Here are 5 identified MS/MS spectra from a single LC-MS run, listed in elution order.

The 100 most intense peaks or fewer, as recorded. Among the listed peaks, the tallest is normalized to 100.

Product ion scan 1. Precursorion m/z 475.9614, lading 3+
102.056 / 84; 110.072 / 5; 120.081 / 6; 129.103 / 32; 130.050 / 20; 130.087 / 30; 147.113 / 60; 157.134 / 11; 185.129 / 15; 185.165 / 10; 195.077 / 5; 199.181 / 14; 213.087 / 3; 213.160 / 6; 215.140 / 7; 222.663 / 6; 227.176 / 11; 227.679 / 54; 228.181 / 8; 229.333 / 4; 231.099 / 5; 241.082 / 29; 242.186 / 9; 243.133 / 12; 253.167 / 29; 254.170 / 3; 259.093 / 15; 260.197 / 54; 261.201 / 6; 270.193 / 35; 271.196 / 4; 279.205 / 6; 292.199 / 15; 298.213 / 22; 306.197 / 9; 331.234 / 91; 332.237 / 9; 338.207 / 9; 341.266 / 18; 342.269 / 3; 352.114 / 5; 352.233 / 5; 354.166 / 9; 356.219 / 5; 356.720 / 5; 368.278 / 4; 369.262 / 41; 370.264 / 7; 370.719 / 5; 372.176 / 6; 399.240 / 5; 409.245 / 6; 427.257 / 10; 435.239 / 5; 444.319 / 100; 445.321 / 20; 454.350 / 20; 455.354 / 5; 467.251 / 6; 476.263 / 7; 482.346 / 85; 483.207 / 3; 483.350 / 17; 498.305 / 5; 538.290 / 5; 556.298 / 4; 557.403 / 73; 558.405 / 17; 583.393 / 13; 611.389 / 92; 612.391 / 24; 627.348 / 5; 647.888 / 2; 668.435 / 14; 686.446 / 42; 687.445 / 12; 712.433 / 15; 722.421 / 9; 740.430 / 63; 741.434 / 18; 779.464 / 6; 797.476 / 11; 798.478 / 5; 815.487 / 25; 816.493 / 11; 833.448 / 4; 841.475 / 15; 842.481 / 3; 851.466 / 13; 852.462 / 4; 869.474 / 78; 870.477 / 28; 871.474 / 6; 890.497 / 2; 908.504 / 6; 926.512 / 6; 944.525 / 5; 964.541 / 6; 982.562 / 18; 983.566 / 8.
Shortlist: {"LRVLEEELLALK": 0.99}
Intensity explained: 90%
Bond coverage: 10 of 11
Organism: Mus musculus
Identified fragments:
imm(E) 102.056
y1-H2O 129.103
y1-NH3 130.087
y1 147.113
int. LA-CO 157.134
int. LA 185.129
int. VL-CO 185.165
int. LL-CO 199.181
int. VL 213.160
int. LE-CO 215.140
y4^2 222.663
int. LL 227.176
int. EE-CO 231.099
int. EE-H2O 241.082
y2-H2O 242.186
int. LE 243.133
b2-NH3 253.167
b2-NH3 isotope 254.170
int. EE 259.093
y2 260.197
y2 isotope 261.201
b2 270.193
b2 isotope 271.196
y5^2 279.205
int. LLA 298.213
b5^2 306.197
y3 331.234
y3 isotope 332.237
int. ELL-H2O 338.207
a3 341.266
a3 isotope 342.269
b3-NH3 352.233
int. LEE-H2O 354.166
int. ELL 356.219
b3 369.262
b3 isotope 370.264
b6^2 370.719
int. LEE 372.176
y7-H2O^2 399.240
int. ELLA 427.257
b7^2 435.239
y4 444.319
y4 isotope 445.321
a4 454.350
a4 isotope 455.354
b4 482.346
b4 isotope 483.350
int. RVLE 498.305
y5 557.403
y5 isotope 558.405
a5 583.393
b5 611.389
b5 isotope 612.391
y11-H2O^2 647.888
y6-H2O 668.435
y6 686.446
y6 isotope 687.445
a6 712.433
b6-H2O 722.421
b6 740.430
b6 isotope 741.434
y7-H2O 797.476
y7-H2O isotope 798.478
y7 815.487
y7 isotope 816.493
a7 841.475
a7 isotope 842.481
b7-H2O 851.466
b7-H2O isotope 852.462
b7 869.474
b7 isotope 870.477
b7 2nd isotope 871.474
y8-H2O 926.512
y8 944.525
b8-H2O 964.541
b8 982.562
b8 isotope 983.566

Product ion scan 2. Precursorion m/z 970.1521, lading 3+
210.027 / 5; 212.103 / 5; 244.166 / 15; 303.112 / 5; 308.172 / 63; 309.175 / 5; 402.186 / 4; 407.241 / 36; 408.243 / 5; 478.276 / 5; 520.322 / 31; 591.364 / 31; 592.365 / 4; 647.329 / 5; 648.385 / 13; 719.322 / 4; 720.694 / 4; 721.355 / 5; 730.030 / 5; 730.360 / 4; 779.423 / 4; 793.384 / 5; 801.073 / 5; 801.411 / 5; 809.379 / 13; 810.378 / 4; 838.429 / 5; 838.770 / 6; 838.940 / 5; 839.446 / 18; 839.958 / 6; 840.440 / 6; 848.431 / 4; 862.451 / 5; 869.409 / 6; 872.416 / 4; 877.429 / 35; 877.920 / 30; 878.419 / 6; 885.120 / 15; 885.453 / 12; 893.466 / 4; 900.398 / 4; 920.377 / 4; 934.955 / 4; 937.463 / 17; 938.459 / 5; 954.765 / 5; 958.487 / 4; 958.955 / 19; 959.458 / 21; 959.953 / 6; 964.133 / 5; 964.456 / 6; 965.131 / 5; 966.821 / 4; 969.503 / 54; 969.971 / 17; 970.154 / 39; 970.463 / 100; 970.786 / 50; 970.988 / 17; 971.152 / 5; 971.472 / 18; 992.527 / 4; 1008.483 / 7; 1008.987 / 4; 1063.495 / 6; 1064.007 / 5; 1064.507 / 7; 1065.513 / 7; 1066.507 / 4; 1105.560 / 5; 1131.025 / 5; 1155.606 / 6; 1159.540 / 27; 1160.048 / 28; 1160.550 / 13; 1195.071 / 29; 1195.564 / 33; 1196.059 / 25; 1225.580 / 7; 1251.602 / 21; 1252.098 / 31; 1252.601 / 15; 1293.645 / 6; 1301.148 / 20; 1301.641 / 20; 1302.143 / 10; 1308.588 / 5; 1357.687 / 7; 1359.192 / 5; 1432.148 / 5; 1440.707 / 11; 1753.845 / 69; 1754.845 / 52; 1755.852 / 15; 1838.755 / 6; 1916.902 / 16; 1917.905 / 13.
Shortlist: {"GHIVLAGMNVYPSEFENIKEEYNVR": 0.99}
Intensity explained: 61%
Bond coverage: 14 of 24
Organism: Mus musculus
Identified fragments:
int. GMN 303.112
b3 308.172
b3 isotope 309.175
b4 407.241
b4 isotope 408.243
b5 520.322
b6 591.364
b6 isotope 592.365
y10^2 647.329
b7 648.385
b8 779.423
y6 809.379
y6 isotope 810.378
y14^2 877.429
b9 893.466
y7 937.463
y7 isotope 938.459
y15^2 958.955
y15^2 isotope 959.458
y15^2 2nd isotope 959.953
parent-H2O^3 964.133
parent-NH3^3 964.456
parent^3 970.154
b10 992.527
y16^2 1008.483
y16^2 isotope 1008.987
y17^2 1065.513
y18^2 1131.025
b11 1155.606
y19^2 1159.540
y19^2 isotope 1160.048
y19^2 2nd isotope 1160.550
y20^2 1195.071
y20^2 isotope 1195.564
y20^2 2nd isotope 1196.059
y21^2 1251.602
y21^2 isotope 1252.098
y21^2 2nd isotope 1252.601
y10 1293.645
y22^2 1301.148
y22^2 isotope 1301.641
y22^2 2nd isotope 1302.143
y23^2 1357.687
y11 1440.707
y14 1753.845
y14 isotope 1754.845
y14 2nd isotope 1755.852
y15 1916.902
y15 isotope 1917.905

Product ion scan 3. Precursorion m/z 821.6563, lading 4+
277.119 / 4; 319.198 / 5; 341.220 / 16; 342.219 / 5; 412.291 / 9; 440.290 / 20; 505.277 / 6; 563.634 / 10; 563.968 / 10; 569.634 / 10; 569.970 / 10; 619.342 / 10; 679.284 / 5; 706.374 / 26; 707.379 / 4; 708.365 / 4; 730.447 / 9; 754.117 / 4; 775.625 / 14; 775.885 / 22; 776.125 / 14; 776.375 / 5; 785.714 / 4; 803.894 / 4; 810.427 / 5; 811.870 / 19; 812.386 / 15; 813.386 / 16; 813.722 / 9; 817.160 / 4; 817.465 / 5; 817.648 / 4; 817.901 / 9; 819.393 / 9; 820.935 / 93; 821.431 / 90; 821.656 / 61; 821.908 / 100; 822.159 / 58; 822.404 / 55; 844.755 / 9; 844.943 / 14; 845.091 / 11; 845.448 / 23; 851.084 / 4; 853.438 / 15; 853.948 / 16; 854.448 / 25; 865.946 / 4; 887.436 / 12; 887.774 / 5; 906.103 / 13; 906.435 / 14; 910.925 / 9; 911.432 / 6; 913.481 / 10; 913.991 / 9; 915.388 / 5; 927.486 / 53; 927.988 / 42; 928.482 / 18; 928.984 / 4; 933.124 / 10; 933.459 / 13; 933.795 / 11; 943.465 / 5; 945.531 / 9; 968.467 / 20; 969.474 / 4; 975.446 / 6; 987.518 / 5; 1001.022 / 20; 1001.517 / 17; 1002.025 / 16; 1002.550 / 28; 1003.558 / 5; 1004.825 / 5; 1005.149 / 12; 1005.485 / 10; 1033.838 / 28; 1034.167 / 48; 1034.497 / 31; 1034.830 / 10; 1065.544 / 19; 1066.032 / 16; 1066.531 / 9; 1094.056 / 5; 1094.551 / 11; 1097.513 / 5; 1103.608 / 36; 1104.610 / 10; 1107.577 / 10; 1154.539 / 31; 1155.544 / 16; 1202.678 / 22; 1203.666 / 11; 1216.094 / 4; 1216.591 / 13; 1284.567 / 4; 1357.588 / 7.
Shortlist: {"RALSSQHQARIEIESFFEGEDFSETLTR": 0.90}
Intensity explained: 41%
Bond coverage: 10 of 27
Organism: Mus musculus
Identified fragments:
b15^3 569.634
b15^3 isotope 569.970
y5 619.342
y6 706.374
y6 isotope 707.379
b14^2 810.427
parent-H2O^4 817.160
parent^4 821.656
parent^4 isotope 821.908
parent^4 2nd isotope 822.159
parent^4 3rd isotope 822.404
b15-H2O^2 844.943
b15-NH3^2 845.448
y7 853.438
b16^2 927.486
b16^2 isotope 927.988
b16^2 2nd isotope 928.482
b16^2 3rd isotope 928.984
y8 968.467
y8 isotope 969.474
b17^2 1001.022
b17^2 isotope 1001.517
b17^2 2nd isotope 1002.025
b18^2 1065.544
b19^2 1094.056
b19^2 isotope 1094.551
y9 1097.513
y10 1154.539
y10 isotope 1155.544
b21^2 1216.094

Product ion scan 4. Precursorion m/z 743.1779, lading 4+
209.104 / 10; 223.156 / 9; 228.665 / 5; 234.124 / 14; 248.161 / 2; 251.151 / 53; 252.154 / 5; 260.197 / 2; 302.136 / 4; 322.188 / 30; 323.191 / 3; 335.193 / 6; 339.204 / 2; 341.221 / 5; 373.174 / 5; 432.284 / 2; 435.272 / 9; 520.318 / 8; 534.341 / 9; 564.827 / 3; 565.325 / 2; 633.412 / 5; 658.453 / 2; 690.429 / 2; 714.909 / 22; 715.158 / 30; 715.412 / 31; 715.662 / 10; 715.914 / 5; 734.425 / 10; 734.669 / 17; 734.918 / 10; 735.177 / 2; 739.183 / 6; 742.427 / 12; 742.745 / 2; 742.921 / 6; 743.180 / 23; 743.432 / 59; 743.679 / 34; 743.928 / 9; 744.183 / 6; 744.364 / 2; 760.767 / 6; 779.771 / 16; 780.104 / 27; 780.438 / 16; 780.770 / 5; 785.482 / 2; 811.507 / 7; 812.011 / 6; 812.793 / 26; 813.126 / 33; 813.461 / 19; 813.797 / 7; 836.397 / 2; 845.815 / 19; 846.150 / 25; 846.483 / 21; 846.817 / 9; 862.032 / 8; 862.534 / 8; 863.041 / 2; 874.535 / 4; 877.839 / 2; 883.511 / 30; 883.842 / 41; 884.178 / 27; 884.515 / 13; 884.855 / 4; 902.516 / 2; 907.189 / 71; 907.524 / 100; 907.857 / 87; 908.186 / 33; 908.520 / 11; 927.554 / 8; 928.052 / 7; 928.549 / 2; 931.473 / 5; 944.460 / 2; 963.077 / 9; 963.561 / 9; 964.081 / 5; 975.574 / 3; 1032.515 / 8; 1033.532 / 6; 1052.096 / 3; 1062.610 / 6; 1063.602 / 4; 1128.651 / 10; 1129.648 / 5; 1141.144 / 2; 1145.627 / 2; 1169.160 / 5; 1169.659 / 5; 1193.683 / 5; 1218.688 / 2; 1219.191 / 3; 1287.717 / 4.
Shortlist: {"LHALVVGPGLGRDDLLLNNVRGILESTK": 0.90}
Intensity explained: 77%
Bond coverage: 10 of 27
Organism: Mus musculus
Identified fragments:
int. HA 209.104
a2 223.156
y2 248.161
b2 251.151
b2 isotope 252.154
b3 322.188
b3 isotope 323.191
y3 335.193
int. LLN 341.221
b4 435.272
b5 534.341
b6 633.412
b7 690.429
y27^4 714.909
y27^4 isotope 715.158
y27^4 2nd isotope 715.412
y27^4 3rd isotope 715.662
parent^4 743.180
parent^4 isotope 743.432
parent^4 2nd isotope 743.679
parent^4 3rd isotope 743.928
b22^3 760.767
y22^3 779.771
y22^3 isotope 780.104
y22^3 2nd isotope 780.438
y22^3 3rd isotope 780.770
y23^3 812.793
y23^3 isotope 813.126
y23^3 2nd isotope 813.461
y23^3 3rd isotope 813.797
y24^3 845.815
y24^3 isotope 846.150
y24^3 2nd isotope 846.483
y24^3 3rd isotope 846.817
y25^3 883.511
y25^3 isotope 883.842
y25^3 2nd isotope 884.178
y25^3 3rd isotope 884.515
y26^3 907.189
y26^3 isotope 907.524
y26^3 2nd isotope 907.857
y26^3 3rd isotope 908.186
y22^2 1169.160
y22^2 isotope 1169.659
y23^2 1218.688
y23^2 isotope 1219.191

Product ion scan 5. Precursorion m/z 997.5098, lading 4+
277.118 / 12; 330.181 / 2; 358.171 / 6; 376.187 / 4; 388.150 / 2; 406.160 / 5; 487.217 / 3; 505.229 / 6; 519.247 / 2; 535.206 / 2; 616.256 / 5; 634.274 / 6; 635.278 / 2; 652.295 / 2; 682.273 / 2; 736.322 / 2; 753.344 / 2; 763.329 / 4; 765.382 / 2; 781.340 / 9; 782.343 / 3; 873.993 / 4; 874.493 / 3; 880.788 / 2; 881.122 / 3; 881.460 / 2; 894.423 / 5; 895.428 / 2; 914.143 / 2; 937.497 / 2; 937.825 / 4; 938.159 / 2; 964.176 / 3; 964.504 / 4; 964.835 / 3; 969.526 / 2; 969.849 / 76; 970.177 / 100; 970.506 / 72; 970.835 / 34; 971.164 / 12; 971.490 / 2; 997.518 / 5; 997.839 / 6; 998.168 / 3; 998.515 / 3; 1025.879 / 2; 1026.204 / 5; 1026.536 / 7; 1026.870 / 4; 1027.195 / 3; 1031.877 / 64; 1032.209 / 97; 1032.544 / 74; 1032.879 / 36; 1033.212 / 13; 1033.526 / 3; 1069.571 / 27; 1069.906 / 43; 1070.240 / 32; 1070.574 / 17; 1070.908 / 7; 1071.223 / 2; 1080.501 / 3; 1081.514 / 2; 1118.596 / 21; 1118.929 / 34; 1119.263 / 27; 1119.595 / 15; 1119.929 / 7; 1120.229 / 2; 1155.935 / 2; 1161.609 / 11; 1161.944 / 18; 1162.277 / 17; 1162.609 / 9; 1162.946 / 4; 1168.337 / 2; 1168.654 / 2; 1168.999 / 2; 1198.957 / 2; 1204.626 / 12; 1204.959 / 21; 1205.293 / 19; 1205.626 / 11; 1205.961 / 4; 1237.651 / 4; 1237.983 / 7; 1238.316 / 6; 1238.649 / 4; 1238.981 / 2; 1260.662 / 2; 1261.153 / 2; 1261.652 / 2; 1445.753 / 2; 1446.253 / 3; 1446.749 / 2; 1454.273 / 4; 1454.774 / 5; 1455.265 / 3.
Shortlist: {"EFVEEFIWPAVQSSALYEDRYLLGTSLARPC[Carbamidomethyl]IAR": 0.90}
Intensity explained: 88%
Bond coverage: 10 of 33
Organism: Mus musculus
Identified fragments:
b2 277.118
b3-H2O 358.171
b3 376.187
int. EEF-H2O 388.150
int. EEF 406.160
b4-H2O 487.217
b4 505.229
int. EEFI 519.247
b5-H2O 616.256
b5 634.274
b5 isotope 635.278
a6 753.344
b6-H2O 763.329
b6 781.340
b6 isotope 782.343
y15^2 873.993
y15^2 isotope 874.493
y23^3 880.788
y23^3 isotope 881.122
y23^3 2nd isotope 881.460
b7 894.423
b7 isotope 895.428
y25^3 937.497
y25^3 isotope 937.825
y25^3 2nd isotope 938.159
y26^3 969.849
y26^3 isotope 970.177
y26^3 2nd isotope 970.506
y26^3 3rd isotope 970.835
y27^3 1031.877
y27^3 isotope 1032.209
y27^3 2nd isotope 1032.544
y27^3 3rd isotope 1032.879
y28^3 1069.571
y28^3 isotope 1069.906
y28^3 2nd isotope 1070.240
y28^3 3rd isotope 1070.574
b8 1080.501
y29^3 1118.596
y29^3 isotope 1118.929
y29^3 2nd isotope 1119.263
y29^3 3rd isotope 1119.595
y30^3 1161.609
y30^3 isotope 1161.944
y30^3 2nd isotope 1162.277
y30^3 3rd isotope 1162.609
y31^3 1204.626
y31^3 isotope 1204.959
y31^3 2nd isotope 1205.293
y31^3 3rd isotope 1205.626
y32^3 1237.651
y32^3 isotope 1237.983
y32^3 2nd isotope 1238.316
y32^3 3rd isotope 1238.649
y26-NH3^2 1445.753
y26-NH3^2 isotope 1446.253
y26-NH3^2 2nd isotope 1446.749
y26^2 1454.273
y26^2 isotope 1454.774
y26^2 2nd isotope 1455.265

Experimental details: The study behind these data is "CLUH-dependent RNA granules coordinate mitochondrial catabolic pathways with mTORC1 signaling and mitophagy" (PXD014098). Species sampled: Mus musculus. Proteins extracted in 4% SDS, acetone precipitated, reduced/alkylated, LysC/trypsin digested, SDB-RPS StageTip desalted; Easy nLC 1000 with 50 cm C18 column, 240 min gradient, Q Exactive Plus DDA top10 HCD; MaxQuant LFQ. The sample: material: primary hepatocytes; genotype: liver-specific Cluh knockout. The protein sample was treated with trypsin for digestion. Peptide fragmentation: HCD.